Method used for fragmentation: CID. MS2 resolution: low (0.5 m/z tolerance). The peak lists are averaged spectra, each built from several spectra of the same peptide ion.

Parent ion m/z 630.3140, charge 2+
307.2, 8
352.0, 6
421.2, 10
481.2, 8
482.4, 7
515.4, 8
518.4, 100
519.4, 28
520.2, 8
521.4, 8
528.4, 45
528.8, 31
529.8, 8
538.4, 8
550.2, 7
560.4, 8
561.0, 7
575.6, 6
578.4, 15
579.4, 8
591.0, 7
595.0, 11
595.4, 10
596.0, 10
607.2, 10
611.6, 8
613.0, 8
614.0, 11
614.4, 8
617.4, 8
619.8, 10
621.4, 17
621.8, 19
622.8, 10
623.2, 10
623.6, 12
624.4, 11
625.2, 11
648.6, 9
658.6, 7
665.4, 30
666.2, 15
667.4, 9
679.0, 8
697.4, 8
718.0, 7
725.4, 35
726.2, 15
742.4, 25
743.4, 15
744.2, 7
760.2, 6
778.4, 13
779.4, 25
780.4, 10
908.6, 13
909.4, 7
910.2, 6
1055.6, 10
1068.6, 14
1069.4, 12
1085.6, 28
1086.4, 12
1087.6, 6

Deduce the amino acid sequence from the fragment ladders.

The precursor appears at m/z 630.3140 with charge 2+; its neutral mass is 1258.613 Da.

y series read C-terminus first; origin at water plus a proton (19.018):
y 421.2: +402.2 = a stretch of undetermined residues
y 518.4: +97.2 = P
y 665.4: +147.0 = F
y 779.4: +114.0 = N
y 908.6: +129.2 = E
y 1055.6: +147.0 = F
Difference between MH+ and the last y ion: 204.0 = a gap (could be C + T, or F + G, or G + M(+15.99), in either order)

The b ions, taken from the N-terminus, build up from a proton (1.007):
b 481.2: +480.2 = a stretch of undetermined residues
b 595.4: +114.2 = N
b 742.4: +147.0 = F
b 1085.6: +343.2 = a stretch of undetermined residues
Delta mass, final b ion to full peptide (MH+ minus water): 156.0 = R

Given the precursor mass, the b ion at 1085.6 and the y ion at 421.2 break bonds that are 246.2 apart: a gap (could be D + M, or F + V, or M(+15.99) + V, in either order)

Together the steps give <204.0>FENFP<246.2>R, with each open stretch written as its mass.

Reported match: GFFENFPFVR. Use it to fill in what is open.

The gap of 204.0 is GF, calculated 204.090.
The gap of 246.2 is FV, calculated 246.137.
Peptide mass: 1258.613 Da (calculated).

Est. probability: 99%
Labelled peaks:
* 421.2 = y_3
* 481.2 = b_4
* 518.4 = y_4
* 519.4 = y_4 M+1
* 528.4 = y_8^2
* 595.4 = b_5
* 621.4 = precursor-18^2
* 665.4 = y_5
* 725.4 = b_6-17
* 742.4 = b_6
* 743.4 = b_6 M+1
* 779.4 = y_6
* 780.4 = y_6 M+1
* 908.6 = y_7
* 909.4 = y_7 M+1
* 1055.6 = y_8
* 1068.6 = b_9-17
* 1069.4 = b_9-17 M+1
* 1085.6 = b_9
* 1086.4 = b_9 M+1